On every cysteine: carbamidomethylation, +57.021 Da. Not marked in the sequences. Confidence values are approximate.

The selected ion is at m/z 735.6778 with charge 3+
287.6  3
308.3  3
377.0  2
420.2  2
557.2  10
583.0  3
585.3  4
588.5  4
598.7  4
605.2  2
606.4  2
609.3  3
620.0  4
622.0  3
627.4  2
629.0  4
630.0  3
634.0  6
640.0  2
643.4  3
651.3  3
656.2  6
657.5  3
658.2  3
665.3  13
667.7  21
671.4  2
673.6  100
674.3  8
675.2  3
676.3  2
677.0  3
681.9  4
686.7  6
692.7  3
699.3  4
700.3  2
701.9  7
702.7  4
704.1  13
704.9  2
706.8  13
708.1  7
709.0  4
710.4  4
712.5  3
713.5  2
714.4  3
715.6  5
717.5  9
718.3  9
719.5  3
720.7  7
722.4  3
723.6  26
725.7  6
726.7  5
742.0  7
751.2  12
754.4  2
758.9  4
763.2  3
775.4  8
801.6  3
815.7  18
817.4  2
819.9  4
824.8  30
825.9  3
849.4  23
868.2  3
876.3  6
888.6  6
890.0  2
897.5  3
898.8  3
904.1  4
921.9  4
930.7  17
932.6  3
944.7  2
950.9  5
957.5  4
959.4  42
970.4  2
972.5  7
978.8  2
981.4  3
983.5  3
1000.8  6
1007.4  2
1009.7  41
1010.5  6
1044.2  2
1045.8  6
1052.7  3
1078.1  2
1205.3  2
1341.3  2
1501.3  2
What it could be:
* SVTGYM(ox)M(ox)GEHGFTAFPVVSR	0.99
PTMs: oxidation on M6 and oxidation on M7
Chemical formula: C97H145N25O30S2
Error: +3.9 ppm
Bonds covered: 10 of 19
Taxon: Trichococcus patagoniensis
Observed mass: 2204.012 Da
Order not fixed by the main ion series: S1-V2, M6-G8, H10-F12, P16-R20
Peaks accounted for: [(557.2, "y5"), (609.3, "y11++"), (665.3, "b12++"), (667.7, "y18-H2O+++"), (674.3, "y12++"), (704.1, "y6"), (704.9, "y6 iso1"), (706.8, "b13-H2O++ or y19+++"), (751.2, "b14++"), (775.4, "y7"), (815.7, "b15-H2O++"), (824.8, "b15++"), (849.4, "y15++"), (876.3, "y8"), (930.7, "y16++"), (959.4, "y17++"), (1009.7, "y18++")]

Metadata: Sample source (organism): Trichococcus patagoniensis. Peptides were generated by digestion with trypsin. The instrument was LTQ Orbitrap, and the fragmentation method was CID. Fragment masses are of low resolution, good to about 0.5 m/z.